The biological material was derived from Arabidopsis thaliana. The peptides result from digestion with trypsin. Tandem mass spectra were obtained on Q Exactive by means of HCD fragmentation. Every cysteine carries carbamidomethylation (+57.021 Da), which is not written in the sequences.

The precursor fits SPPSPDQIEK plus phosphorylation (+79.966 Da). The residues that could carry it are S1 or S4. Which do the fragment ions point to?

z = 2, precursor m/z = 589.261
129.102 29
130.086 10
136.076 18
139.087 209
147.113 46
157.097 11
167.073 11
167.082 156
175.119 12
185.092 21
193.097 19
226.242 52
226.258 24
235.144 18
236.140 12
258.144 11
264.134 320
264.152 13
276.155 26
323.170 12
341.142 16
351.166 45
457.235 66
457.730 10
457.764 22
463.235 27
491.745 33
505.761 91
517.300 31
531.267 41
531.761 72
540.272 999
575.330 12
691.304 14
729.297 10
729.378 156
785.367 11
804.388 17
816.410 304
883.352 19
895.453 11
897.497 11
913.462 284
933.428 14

The site is S1, and the peptide is written S(+79.97)PPSPDQIEK. The ions y9++ at 505.761, y7 at 816.410 and y8 at 913.462 fit S1 and not S4.

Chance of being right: 99%
Fragment assignments: 540.272 parent-H3PO4++ | 264.134 b3-H3PO4 | 816.410 y7 | 913.462 y8 | 729.378 y6 | 167.082 b2-H3PO4 | 505.761 y9++ | 457.235 y8++ | 147.113 y1 | 351.166 b4-H3PO4 | 517.300 y4 | 129.102 y1-H2O | 276.155 y2 | 185.092 int PS | 804.388 b8-H3PO4 | 933.428 b9-H3PO4 | 691.304 b7-H3PO4 | 157.097 int PS-CO | 258.144 y2-H2O | 895.453 y8-H2O | 130.086 y1-NH3